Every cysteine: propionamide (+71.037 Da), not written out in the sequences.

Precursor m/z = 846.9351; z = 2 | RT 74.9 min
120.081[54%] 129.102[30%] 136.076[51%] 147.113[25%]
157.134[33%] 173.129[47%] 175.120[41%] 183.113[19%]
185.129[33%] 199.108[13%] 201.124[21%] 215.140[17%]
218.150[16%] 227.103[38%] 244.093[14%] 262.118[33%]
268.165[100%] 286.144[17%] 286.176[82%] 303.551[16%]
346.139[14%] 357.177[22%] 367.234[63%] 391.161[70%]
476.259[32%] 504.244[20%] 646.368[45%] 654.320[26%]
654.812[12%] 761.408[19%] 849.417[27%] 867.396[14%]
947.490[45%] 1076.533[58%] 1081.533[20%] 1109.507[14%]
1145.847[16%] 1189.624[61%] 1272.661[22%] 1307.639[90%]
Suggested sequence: FNEILEVSDGIMVAR (prob. 99%)
Mods: none | Elemental formula: C74H121N19O24S | Matched intensity: 36% | Bond coverage: 9 of 14 | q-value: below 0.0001 | Protein: Pyruvate kinase (PKLR, A0AAA9SCU3) | Organism: Bos taurus | Order not fixed by the main ion series: F1-N2, V7-S8, G10-I11, M12-A14
Ion assignments: 120.081 (F immonium), 175.120 (y1), 262.118 (b2), 357.177 (int NEI), 391.161 (b3), 476.259 (y4), 504.244 (b4), 646.368 (y6), 761.408 (y7), 947.490 (y9), 1076.533 (y10), 1189.624 (y11)

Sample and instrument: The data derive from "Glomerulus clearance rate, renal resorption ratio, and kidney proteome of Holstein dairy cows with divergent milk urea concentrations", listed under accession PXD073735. The sample under study is from Bos taurus. Conditions of this sample: strain: German Holstein; material: kidney cortex and medulla; medium: total mixed ration, 15% crude protein. Digest: trypsin. Spectrometer: Q Exactive HF.